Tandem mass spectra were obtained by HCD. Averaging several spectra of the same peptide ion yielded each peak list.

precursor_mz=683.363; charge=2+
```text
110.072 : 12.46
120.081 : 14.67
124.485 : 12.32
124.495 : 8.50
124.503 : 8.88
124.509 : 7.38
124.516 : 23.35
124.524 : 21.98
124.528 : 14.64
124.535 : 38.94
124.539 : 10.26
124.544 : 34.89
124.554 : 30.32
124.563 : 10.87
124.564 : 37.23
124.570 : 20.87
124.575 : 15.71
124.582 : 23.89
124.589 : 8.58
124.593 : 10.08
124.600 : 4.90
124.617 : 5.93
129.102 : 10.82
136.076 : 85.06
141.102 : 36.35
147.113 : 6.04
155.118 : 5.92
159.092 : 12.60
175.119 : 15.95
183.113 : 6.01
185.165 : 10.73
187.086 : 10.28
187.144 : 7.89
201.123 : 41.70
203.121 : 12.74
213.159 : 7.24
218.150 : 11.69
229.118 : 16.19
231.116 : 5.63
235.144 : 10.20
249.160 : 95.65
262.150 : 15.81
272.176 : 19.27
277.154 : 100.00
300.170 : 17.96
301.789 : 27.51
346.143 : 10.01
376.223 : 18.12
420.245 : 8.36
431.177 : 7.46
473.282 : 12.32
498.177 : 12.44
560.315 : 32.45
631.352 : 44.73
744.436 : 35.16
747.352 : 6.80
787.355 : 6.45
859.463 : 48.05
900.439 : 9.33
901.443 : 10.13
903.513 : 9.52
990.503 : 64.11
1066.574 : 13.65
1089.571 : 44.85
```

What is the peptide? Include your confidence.
LYVMDLASGQIR (99%)

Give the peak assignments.
Y immonium = 136.076; y1 = 175.119; internal DL-CO = 201.123; internal VM-CO = 203.121; internal DL = 229.118; internal VM = 231.116; a2 = 249.160; b2 = 277.154; internal VMD = 346.143; b3 = 376.223; y4 = 473.282; y5 = 560.315; y6 = 631.352; y7 = 744.436; y8 = 859.463; y9 = 990.503; y10 = 1089.571

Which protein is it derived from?
Tol-Pal system protein TolB (tolB, P0A855), residues 270 to 281.

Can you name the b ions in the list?
b2 and b3.

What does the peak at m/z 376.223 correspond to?
m/z 376.223 is identified as b3, representing the first 3 residues (LYV), charge 1+.